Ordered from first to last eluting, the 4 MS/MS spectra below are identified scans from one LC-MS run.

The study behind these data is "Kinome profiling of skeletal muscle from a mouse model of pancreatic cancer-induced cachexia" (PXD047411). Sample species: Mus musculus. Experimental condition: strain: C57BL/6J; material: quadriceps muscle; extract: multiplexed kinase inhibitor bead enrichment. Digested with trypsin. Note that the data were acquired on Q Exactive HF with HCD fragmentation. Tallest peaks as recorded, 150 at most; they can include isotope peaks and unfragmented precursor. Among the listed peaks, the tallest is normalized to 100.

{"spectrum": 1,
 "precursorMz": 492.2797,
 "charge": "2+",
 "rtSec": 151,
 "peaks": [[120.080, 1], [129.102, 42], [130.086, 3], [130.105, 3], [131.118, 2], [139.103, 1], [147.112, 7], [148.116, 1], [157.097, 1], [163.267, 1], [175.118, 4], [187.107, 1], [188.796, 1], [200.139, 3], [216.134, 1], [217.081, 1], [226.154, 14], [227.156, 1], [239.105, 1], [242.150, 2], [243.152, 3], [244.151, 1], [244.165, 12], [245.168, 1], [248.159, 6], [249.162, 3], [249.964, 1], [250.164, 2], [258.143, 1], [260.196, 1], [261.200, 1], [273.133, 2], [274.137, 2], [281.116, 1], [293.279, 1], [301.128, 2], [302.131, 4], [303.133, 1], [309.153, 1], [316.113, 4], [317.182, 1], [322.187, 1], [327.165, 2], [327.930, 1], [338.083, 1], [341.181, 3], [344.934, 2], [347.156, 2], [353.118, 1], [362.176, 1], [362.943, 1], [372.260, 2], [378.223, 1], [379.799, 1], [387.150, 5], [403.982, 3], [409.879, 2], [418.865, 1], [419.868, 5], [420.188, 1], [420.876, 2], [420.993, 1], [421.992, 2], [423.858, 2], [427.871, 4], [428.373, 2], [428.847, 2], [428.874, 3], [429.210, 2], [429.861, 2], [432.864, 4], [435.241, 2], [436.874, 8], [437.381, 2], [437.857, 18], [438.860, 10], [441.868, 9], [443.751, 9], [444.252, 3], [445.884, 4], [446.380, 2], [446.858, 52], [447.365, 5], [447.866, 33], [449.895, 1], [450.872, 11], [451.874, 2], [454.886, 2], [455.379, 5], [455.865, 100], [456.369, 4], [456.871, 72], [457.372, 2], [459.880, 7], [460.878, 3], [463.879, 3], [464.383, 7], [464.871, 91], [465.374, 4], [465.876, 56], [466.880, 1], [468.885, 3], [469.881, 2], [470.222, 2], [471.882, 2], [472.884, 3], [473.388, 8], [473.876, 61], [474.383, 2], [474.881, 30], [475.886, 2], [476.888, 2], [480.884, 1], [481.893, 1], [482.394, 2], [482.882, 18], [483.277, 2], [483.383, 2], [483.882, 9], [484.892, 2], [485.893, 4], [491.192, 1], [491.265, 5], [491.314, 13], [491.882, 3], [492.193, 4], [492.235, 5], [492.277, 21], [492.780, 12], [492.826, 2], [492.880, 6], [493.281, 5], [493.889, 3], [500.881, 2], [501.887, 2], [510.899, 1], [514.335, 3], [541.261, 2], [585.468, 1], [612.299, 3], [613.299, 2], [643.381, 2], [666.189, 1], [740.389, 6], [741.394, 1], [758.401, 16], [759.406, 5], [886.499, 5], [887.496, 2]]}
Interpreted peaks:
  147.112 y1
  244.165 y2
  372.260 y3
  514.335 y5
  643.381 y6
  322.187 y6^2+
  758.401 y7
  886.499 y8
  443.751 y8^2+
  226.154 b2
  341.181 b3
  470.222 b4
  541.261 b5
  612.299 b6
  740.389 b7
  129.102 y1-18
  130.086 y1-17
  435.241 y8-17^2+
  483.277 p-18^2+
  492.277 p^2+
  130.105 y1-18 iso1
  148.116 y1 iso1
  227.156 b2 iso1
  245.168 y2 iso1
  444.252 y8^2+ iso1
  492.780 p^2+ iso1
  493.281 p^2+ iso2
  613.299 b6 iso1
  741.394 b7 iso1
  759.406 y7 iso1
  887.496 y8 iso1
Candidate sequences:
#1 PKDEAAKPK [90%]
PTMs: none
Error: +0.1 ppm
Protein's organism: Mus musculus

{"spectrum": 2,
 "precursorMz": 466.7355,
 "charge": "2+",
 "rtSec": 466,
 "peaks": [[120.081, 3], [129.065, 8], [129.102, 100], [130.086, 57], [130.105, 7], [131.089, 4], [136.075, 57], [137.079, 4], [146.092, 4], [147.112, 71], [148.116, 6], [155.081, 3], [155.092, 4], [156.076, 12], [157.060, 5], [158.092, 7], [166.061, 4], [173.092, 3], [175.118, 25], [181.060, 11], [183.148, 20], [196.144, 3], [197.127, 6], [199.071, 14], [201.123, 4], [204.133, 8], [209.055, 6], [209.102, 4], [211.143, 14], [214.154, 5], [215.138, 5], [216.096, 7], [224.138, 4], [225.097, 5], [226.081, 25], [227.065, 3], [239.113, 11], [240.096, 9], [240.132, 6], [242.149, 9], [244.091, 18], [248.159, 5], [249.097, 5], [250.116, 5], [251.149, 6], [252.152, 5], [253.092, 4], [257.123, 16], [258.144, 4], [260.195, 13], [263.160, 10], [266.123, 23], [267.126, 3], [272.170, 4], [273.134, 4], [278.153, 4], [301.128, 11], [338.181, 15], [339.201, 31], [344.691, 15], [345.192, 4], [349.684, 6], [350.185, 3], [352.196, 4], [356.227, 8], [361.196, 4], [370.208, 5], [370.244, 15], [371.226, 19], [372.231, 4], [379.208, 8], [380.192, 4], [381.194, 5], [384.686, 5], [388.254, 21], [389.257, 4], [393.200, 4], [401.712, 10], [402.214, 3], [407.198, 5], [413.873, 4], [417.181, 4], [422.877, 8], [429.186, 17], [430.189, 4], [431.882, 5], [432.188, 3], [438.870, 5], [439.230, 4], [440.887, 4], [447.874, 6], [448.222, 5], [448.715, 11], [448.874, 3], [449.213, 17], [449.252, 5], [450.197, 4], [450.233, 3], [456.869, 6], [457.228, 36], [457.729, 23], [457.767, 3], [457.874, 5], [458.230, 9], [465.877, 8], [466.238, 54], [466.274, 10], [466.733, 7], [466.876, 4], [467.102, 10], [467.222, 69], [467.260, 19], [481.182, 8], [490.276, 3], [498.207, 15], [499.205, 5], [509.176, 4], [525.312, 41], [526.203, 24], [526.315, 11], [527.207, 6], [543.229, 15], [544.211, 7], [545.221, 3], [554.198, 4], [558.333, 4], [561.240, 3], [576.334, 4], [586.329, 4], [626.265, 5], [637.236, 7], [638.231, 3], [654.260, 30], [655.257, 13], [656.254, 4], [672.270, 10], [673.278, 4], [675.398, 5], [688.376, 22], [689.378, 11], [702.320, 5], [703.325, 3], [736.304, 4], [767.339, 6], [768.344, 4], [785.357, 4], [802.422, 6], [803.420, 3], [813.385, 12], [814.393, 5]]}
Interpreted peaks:
  147.112 y1
  260.195 y2
  388.254 y3
  525.312 y4
  263.160 y4^2+
  688.376 y5
  344.691 y5^2+
  802.422 y6
  401.712 y6^2+
  244.091 b2
  544.211 b4
  672.270 b5
  785.357 b6
  129.102 y1-18
  130.086 y1-17
  370.244 y3-18
  371.226 y3-17
  393.200 y6-17^2+
  226.081 b2-18
  227.065 b2-17
  526.203 b4-18
  654.260 b5-18
  767.339 b6-18
  216.096 a2
  457.228 p-18^2+
  214.154 int(QI-28)
  242.149 int(QI)
  266.123 int(HQ)
  273.134 int(YH-28)
  301.128 int(YH)
  379.208 int(HQI)
  429.186 int(YHQ)
  543.229 int(NYHQ)
  136.075 imm(Y)
  130.105 y1-18 iso1
  131.089 y1-17 iso1
  137.079 imm(Y) iso1
  148.116 y1 iso1
  267.126 int(HQ) iso1
  345.192 y5^2+ iso1
  372.231 y3-17 iso1
  389.257 y3 iso1
  402.214 y6^2+ iso1
  430.189 int(YHQ) iso1
  457.729 p-18^2+ iso1
  458.230 p-18^2+ iso2
  526.315 y4 iso1
  527.207 b4-18 iso1
  655.257 b5-18 iso1
  673.278 b5 iso1
  689.378 y5 iso1
  768.344 b6-18 iso1
  803.420 y6 iso1
Candidate sequences:
#1 ENYHQIK at M+1 [99%]
PTMs: none
Protein's organism: Mus musculus

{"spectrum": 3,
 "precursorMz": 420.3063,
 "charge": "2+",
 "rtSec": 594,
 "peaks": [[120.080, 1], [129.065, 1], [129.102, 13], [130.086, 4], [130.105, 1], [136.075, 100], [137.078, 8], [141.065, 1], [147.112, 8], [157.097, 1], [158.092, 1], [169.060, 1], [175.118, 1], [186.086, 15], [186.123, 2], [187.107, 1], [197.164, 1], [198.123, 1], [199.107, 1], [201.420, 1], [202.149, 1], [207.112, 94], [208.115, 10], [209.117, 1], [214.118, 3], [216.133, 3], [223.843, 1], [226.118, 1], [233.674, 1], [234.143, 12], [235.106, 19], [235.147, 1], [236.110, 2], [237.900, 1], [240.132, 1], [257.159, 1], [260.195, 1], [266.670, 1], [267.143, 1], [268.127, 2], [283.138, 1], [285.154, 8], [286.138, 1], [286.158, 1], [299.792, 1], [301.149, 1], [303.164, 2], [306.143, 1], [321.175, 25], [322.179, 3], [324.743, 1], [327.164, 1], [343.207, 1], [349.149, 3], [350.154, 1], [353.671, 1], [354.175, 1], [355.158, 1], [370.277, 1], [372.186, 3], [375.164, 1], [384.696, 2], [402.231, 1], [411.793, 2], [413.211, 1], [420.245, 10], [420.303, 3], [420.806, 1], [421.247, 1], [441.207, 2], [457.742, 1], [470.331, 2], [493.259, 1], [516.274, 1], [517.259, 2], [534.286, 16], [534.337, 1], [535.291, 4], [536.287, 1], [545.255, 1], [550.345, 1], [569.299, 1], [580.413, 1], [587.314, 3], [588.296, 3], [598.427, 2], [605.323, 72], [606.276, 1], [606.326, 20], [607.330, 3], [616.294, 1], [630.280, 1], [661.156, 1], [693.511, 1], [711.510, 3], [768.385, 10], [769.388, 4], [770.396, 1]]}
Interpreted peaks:
  147.112 y1
  260.195 y2
  470.331 y4
  598.427 y5
  711.510 y6
  370.277 b3
  580.413 b5
  129.102 y1-18
  130.086 y1-17
  411.793 p-17^2+
  420.303 p^2+
  130.105 y1-18 iso1
  420.806 p^2+ iso1
Candidate sequences:
#1 KIKPLLK [85%]
#2 other [15%]
PTMs: none
Error: -2.8 ppm
Specificity: one end was not made by the enzyme

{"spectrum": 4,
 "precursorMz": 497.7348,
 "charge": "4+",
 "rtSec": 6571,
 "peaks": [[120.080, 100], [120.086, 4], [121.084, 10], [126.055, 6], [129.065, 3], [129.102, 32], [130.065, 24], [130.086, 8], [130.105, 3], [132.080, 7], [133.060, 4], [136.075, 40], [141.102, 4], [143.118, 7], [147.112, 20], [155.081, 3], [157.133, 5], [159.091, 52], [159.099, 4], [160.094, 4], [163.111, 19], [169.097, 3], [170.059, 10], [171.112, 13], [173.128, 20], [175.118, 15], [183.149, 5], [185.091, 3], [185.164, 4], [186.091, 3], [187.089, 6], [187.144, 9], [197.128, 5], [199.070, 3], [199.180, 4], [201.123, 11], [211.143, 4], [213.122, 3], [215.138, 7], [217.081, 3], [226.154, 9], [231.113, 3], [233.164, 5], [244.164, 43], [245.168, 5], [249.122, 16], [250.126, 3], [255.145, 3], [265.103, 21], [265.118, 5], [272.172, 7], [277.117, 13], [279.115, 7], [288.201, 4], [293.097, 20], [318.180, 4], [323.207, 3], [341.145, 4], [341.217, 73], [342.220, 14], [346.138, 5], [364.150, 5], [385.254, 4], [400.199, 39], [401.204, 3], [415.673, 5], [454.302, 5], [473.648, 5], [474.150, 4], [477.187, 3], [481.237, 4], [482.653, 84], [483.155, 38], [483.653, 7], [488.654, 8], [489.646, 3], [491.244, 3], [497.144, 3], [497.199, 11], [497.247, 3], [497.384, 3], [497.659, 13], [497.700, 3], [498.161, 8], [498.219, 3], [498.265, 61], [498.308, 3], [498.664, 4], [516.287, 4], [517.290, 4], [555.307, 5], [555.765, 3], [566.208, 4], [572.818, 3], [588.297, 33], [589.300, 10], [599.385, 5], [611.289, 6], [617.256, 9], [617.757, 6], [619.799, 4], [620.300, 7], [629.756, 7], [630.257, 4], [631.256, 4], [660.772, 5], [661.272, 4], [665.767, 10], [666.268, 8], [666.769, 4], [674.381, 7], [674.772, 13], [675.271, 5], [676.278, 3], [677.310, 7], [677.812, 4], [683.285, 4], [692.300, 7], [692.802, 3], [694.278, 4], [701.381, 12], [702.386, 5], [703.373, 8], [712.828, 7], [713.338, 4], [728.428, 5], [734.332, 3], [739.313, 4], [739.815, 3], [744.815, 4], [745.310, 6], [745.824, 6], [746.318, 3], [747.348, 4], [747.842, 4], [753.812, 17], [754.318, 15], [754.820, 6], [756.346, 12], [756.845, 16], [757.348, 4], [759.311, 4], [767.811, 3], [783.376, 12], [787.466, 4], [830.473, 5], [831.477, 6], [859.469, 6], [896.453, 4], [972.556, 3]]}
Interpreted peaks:
  147.112 y1
  244.164 y2
  341.217 y3
  171.112 y3^2+
  454.302 y4
  677.310 y11^2+
  712.828 y12^2+
  756.346 y13^2+
  277.117 b2
  364.150 b3
  129.102 y1-18
  130.086 y1-17
  226.154 y2-18
  323.207 y3-18
  747.348 y13-18^2+
  346.138 b3-18
  249.122 a2
  120.080 imm(F)
  159.091 imm(W)
  121.084 imm(F) iso1
  130.105 y1-18 iso1
  160.094 imm(W) iso1
  245.168 y2 iso1
  250.126 a2 iso1
  342.220 y3 iso1
  677.812 y11^2+ iso1
  756.845 y13^2+ iso1
  757.348 y13^2+ iso2
Candidate sequences:
#1 FESISADQMTLSWLPPK + a potassium ion in place of a proton (+37.956 Da) (site open) [90%]
Protein's organism: Mus musculus